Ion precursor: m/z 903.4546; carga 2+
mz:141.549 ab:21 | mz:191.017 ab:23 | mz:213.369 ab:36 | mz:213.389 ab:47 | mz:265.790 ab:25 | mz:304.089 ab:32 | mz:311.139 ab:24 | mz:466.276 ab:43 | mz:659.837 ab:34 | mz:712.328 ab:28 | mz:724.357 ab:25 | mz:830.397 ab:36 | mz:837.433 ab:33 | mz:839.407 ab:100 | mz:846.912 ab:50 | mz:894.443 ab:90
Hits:
#1 ITGSESHEKLEEYRK - 0.99
PTMs: none
Monoisotopic mass: 1804.8955 Da
Cleavages seen: 7 of 14
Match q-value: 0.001
Observed mass: 1804.895 Da
Peak annotations:
y3: 466.276
y5: 724.357
y6: 837.433
y10²⁺: 659.837
y14²⁺: 846.912
b7: 712.328
b14²⁺: 830.397
prec-H2O²⁺: 894.443

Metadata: The sample was taken from Maribacter sp. MAR_2009_72. Sample conditions: strain: MAR_2009_72 (DSM 29384); material: cells; medium: HaHa_100V with 0.3 g/L casamino acids; treatment: galactose; dose: 2 g/L; time: harvest at OD600 0.25. The digest was prepared with trypsin. MS instrument: Q Exactive HF | fragmentation: HCD.